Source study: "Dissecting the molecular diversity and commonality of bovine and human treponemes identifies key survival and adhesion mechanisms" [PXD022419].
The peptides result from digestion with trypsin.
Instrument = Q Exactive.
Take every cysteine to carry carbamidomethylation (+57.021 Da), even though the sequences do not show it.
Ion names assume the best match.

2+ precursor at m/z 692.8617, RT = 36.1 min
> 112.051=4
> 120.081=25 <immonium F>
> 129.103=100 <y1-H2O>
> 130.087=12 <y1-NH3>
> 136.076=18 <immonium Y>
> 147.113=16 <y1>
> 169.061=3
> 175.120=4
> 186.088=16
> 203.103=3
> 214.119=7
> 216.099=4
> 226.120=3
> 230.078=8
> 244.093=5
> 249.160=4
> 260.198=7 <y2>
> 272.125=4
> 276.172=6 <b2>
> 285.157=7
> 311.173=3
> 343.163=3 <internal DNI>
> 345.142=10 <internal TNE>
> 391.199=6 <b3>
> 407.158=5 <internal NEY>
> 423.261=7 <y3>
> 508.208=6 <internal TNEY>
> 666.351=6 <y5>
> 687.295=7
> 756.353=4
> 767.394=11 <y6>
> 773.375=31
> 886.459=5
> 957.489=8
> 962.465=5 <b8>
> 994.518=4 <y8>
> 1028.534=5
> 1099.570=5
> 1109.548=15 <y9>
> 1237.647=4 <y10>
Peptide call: FKDNITNEYIK
Probability: 0.99
Modifications: none
Chemical formula: C63H97N15O20
Calculated mass: 1383.7034 Da
Precursor mass error: +3.9 ppm
Bond coverage: 8 of 10
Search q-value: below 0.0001
Protein match: BIG2 domain-containing protein (HMPREF9195_00010, A0AA87TFW0)
Position in protein: 460-470
Neutral mass: 1383.709 Da